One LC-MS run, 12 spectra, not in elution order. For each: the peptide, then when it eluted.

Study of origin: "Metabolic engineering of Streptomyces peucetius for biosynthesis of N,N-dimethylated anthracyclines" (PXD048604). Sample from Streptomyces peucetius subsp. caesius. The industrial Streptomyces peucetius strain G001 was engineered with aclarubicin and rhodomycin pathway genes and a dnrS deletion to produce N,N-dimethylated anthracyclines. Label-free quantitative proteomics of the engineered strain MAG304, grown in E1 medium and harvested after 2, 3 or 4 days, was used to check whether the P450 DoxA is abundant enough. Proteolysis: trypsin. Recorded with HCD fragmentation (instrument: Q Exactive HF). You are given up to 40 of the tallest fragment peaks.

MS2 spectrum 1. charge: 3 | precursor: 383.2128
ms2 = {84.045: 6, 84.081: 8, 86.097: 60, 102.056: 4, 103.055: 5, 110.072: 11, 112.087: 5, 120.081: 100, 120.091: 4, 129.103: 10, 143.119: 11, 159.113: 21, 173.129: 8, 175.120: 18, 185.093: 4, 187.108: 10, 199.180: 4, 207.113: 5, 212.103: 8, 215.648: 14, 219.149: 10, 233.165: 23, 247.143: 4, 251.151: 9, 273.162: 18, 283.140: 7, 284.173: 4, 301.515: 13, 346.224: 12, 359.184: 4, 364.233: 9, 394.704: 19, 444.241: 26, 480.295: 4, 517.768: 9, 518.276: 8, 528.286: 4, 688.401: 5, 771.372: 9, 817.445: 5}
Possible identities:
1) LFVAGDDRVR, 99%
Interpreted peaks:
86.097 → imm L/I
112.087 → imm R-17
120.081 → imm F
175.120 → y1
215.648 → y3(2+)
219.149 → internal FV-28
233.165 → a2
247.143 → internal FV
273.162 → y4(2+)
359.184 → y6(2+)
394.704 → y7(2+)
444.241 → y8(2+)
517.768 → y9(2+)
528.286 → y4-17
771.372 → y7-17
Retention time: 30.1 min

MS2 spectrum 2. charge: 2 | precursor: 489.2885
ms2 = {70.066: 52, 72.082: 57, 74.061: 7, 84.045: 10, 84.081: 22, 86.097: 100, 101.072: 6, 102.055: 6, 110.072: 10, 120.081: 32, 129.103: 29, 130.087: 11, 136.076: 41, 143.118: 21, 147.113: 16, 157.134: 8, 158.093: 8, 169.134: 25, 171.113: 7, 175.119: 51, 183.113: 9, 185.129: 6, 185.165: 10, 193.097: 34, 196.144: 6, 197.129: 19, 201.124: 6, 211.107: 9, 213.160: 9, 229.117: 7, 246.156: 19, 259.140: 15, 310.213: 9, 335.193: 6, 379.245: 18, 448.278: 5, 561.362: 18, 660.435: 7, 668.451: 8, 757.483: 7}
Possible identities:
1) GYPVLLSTK, 99%
Interpreted peaks:
70.066 → imm P
72.082 → imm V
74.061 → imm T
84.081 → imm K-17
86.097 → imm L/I
129.103 → y1-18
130.087 → y1-17
136.076 → imm Y
147.113 → y1
169.134 → internal PV-28
183.113 → internal LS-18
185.165 → internal VL-28
193.097 → a2
197.129 → internal PV
201.124 → internal LS
213.160 → internal VL
310.213 → internal PVL
335.193 → y3
379.245 → y7(2+)
448.278 → y4
561.362 → y5
660.435 → y6
757.483 → y7
Retention time: 41.2 min

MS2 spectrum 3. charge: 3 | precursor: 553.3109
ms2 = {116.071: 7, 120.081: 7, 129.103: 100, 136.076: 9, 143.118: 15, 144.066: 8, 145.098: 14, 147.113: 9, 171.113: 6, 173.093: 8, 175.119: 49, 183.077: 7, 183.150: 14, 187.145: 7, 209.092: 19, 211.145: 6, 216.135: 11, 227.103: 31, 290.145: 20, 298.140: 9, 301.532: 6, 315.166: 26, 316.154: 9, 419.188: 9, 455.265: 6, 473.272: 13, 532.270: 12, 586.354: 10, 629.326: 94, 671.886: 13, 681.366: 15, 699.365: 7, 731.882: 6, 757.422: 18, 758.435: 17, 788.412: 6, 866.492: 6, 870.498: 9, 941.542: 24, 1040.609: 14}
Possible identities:
1) (+42.01)-TTASSKVAIKPLEDR, 99%
Interpreted peaks:
116.071 → a1
143.118 → internal VA-28
144.066 → b1
145.098 → internal TA-28
171.113 → internal VA
173.093 → internal TA
175.119 → y1
183.150 → internal PL-28
211.145 → internal PL
216.135 → internal SK
227.103 → b2-18
290.145 → y2
298.140 → b3-18
315.166 → y5(2+)
316.154 → b3
419.188 → y3
532.270 → y4
629.326 → y5
671.886 → y12(2+)
699.365 → b7-18
757.422 → y6
788.412 → b8
870.498 → y7
941.542 → y8
1040.609 → y9
Retention time: 32.8 min

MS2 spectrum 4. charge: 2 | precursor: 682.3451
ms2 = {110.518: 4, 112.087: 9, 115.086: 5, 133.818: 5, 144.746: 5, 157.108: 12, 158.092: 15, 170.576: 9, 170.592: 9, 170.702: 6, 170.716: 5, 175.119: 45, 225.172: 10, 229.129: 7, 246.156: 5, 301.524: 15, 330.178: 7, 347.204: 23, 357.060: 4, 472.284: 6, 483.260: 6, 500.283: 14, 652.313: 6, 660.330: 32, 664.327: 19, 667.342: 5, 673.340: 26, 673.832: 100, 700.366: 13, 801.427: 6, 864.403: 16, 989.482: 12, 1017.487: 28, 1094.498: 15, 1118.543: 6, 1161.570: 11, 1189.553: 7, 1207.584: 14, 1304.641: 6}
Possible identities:
1) RLTEAETSETAR, 99%
Interpreted peaks:
112.087 → imm R-17
157.108 → y1-18
158.092 → y1-17
175.119 → y1
229.129 → y2-17
246.156 → y2
330.178 → y3-17
347.204 → y3
483.260 → b4-17
500.283 → b4
664.327 → y6
673.340 → parent-18(2+)
673.832 → parent-17(2+)
700.366 → b6
864.403 → y8
1017.487 → b9
1094.498 → y10
1118.543 → b10
1207.584 → y11
Retention time: 18.1 min

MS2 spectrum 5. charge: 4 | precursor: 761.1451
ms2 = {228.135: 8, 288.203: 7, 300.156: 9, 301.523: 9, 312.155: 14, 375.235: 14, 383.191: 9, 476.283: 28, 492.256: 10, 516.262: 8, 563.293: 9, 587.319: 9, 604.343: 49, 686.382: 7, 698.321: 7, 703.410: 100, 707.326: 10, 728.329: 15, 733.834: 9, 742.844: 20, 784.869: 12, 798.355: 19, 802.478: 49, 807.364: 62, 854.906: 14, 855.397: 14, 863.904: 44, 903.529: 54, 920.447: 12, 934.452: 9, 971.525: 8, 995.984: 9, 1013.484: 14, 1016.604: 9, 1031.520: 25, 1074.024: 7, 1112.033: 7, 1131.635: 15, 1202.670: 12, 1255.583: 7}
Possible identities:
1) GTPHEEGRDYLGTAELIADLTVVQTSLR, 99%
Interpreted peaks:
228.135 → a3
288.203 → y2
300.156 → internal IAD
375.235 → y3
476.283 → y4
587.319 → y5-17
604.343 → y5
686.382 → y6-17
698.321 → b13-18(2+)
703.410 → y6
707.326 → b13(2+)
733.834 → b14-18(2+)
742.844 → b14(2+)
798.355 → b15-18(2+)
802.478 → y7
807.364 → b15(2+)
854.906 → b16-18(2+)
855.397 → b16-17(2+)
863.904 → b16(2+)
903.529 → y8
920.447 → b17(2+)
1013.484 → b19(2+)
1016.604 → y9
1112.033 → b21-17(2+)
1131.635 → y10
1202.670 → y11
1255.583 → b11
Retention time: 65.8 min

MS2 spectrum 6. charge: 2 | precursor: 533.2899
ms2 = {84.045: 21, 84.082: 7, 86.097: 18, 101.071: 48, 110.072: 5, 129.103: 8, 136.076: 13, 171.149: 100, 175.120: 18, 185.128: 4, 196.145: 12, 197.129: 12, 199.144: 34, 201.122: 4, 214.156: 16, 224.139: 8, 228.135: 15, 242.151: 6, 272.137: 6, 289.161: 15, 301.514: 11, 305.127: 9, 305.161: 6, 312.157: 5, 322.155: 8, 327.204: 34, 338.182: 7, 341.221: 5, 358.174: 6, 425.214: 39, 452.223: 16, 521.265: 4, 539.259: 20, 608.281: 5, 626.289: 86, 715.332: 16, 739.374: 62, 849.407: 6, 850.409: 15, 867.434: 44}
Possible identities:
1) VVQLSSYGGR, 99%
Interpreted peaks:
84.045 → imm Q-17
86.097 → imm L/I
101.071 → imm Q
136.076 → imm Y
171.149 → a2
175.120 → y1
199.144 → b2
201.122 → internal LS
214.156 → internal QL-28
228.135 → internal VQ
242.151 → internal QL
272.137 → y3-17
289.161 → y3
327.204 → b3
341.221 → internal VQL
425.214 → y8-18(2+)
452.223 → y4
539.259 → y5
608.281 → y6-18
626.289 → y6
739.374 → y7
850.409 → y8-17
867.434 → y8
Retention time: 29.4 min

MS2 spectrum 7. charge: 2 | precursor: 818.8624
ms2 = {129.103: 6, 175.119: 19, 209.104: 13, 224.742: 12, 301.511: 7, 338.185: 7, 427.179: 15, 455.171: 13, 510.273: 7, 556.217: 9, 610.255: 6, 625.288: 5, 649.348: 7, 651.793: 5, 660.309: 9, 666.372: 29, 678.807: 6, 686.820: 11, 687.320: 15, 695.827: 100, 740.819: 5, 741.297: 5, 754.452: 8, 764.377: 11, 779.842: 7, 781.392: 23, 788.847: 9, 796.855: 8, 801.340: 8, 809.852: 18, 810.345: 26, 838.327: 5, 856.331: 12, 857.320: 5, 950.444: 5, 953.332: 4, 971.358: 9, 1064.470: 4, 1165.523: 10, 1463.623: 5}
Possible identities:
1) MDAHTNADDATRYR, 99%
Interpreted peaks:
175.119 → y1
209.104 → internal AH
338.185 → y2
427.179 → a4
455.171 → b4
556.217 → b5
649.348 → y5-17
651.793 → y11-17(2+)
660.309 → y11(2+)
666.372 → y5
686.820 → y12-18(2+)
687.320 → y12-17(2+)
695.827 → y12(2+)
741.297 → b7
764.377 → y6-17
781.392 → y6
809.852 → parent-18(2+)
810.345 → parent-17(2+)
838.327 → b8-18
856.331 → b8
950.444 → y8-17
953.332 → b9-18
971.358 → b9
1064.470 → y9-17
1165.523 → y10-17
Retention time: 19.8 min

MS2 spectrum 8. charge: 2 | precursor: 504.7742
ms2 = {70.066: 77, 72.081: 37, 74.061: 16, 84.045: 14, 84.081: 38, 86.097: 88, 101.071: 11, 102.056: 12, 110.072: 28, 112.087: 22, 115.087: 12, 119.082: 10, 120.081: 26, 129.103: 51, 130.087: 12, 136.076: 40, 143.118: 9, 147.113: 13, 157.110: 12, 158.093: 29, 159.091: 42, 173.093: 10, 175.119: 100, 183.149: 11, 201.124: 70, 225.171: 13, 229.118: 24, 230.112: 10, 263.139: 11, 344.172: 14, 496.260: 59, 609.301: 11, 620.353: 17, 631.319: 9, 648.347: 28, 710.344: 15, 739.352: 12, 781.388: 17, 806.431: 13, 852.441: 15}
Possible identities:
1) RLSGYAWR, 99%
Interpreted peaks:
86.097 → imm L/I
112.087 → imm R-17
136.076 → imm Y
157.110 → y1-18
158.093 → y1-17
159.091 → imm W
175.119 → y1
201.124 → internal LS
344.172 → y2-17
496.260 → parent-17(2+)
620.353 → a6
631.319 → b6-17
648.347 → b6
739.352 → y6
852.441 → y7
Retention time: 30.3 min

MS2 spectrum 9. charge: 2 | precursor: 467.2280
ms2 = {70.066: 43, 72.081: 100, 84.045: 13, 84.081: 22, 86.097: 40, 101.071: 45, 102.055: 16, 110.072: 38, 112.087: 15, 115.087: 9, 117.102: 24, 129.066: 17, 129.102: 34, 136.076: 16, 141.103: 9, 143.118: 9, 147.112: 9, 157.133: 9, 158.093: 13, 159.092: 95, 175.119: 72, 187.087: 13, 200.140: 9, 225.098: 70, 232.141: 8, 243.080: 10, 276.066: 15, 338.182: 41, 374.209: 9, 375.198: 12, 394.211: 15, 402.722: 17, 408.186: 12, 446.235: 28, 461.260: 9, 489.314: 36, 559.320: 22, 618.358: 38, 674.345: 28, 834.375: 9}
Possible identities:
1) VC(+57.02)DIAAER, 99%
Interpreted peaks:
72.081 → imm V
84.045 → imm E-18
86.097 → imm L/I
102.055 → imm E
112.087 → imm R-17
158.093 → y1-17
175.119 → y1
375.198 → y3
446.235 → y4
559.320 → y5
674.345 → y6
834.375 → y7
Retention time: 22.0 min

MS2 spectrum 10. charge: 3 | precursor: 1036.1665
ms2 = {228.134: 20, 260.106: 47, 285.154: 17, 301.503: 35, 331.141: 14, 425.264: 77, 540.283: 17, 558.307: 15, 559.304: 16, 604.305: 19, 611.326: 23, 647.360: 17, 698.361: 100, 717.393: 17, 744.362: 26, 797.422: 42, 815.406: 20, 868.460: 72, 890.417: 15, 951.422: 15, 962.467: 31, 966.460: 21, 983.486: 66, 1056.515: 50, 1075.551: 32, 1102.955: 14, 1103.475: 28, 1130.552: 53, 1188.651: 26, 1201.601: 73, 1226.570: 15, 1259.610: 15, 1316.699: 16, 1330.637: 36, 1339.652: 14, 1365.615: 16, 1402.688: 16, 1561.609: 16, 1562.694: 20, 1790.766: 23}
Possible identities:
1) MGAVAKGEAFLLQGGDC(+57.02)AEAFDAVSADHIR, 99%
Interpreted peaks:
228.134 → internal GAV
260.106 → b3
425.264 → y3
540.283 → y4
558.307 → b6
611.326 → y5
698.361 → y6
744.362 → b8
797.422 → y7
815.406 → b9
868.460 → y8
951.422 → y18-17(2+)
962.467 → b10
966.460 → y9-17
983.486 → y9
1075.551 → b11
1130.552 → y10
1188.651 → b12
1201.601 → y11
1316.699 → b13
1330.637 → y12
1790.766 → y17
Retention time: 55.7 min

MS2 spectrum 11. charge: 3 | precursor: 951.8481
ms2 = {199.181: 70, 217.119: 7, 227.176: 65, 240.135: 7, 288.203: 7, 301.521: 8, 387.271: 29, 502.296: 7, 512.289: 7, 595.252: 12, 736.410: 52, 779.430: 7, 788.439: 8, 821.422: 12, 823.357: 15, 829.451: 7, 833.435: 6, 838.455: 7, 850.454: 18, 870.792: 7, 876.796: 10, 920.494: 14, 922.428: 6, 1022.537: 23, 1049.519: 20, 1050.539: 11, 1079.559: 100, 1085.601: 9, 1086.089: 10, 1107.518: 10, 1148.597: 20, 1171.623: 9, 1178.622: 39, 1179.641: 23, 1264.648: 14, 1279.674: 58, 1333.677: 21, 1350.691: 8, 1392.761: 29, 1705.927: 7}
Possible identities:
1) LLVGEGDHVEVGQKLTVGATNPHDVLR, 99%
Interpreted peaks:
199.181 → a2
227.176 → b2
288.203 → y2
387.271 → y3
502.296 → y4
736.410 → y6
821.422 → b8
829.451 → b16-18(2+)
833.435 → y7-17
838.455 → b16(2+)
850.454 → y7
920.494 → b9
1022.537 → y9
1049.519 → b10
1079.559 → y10
1085.601 → y20(2+)
1148.597 → b11
1171.623 → y22(2+)
1178.622 → y11
1264.648 → y24(2+)
1279.674 → y12
1333.677 → b13
1392.761 → y13
1705.927 → y16
Retention time: 43.0 min

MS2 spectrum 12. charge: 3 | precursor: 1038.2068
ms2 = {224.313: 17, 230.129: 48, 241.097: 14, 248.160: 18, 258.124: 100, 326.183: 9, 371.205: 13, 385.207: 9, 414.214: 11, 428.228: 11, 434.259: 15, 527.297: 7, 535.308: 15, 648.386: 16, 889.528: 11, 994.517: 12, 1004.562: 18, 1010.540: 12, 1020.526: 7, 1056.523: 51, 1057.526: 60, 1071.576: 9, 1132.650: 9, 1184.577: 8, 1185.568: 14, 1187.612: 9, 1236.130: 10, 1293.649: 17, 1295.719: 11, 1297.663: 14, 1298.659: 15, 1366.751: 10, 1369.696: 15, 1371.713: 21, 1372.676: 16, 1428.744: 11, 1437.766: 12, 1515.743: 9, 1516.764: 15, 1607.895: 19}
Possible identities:
1) WAIGVDSDQYNQKGLAAYKDQILTSVTK, 99%
Interpreted peaks:
230.129 → a2
248.160 → y2
258.124 → b2
371.205 → b3
385.207 → internal IGVD
428.228 → b4
434.259 → y4
527.297 → b5
535.308 → y5
648.386 → y6
889.528 → y8
1004.562 → y9
1132.650 → y10
1236.130 → y22(2+)
1293.649 → y23(2+)
1295.719 → y11
1366.751 → y12
1371.713 → y25(2+)
1607.895 → y15
Retention time: 54.9 min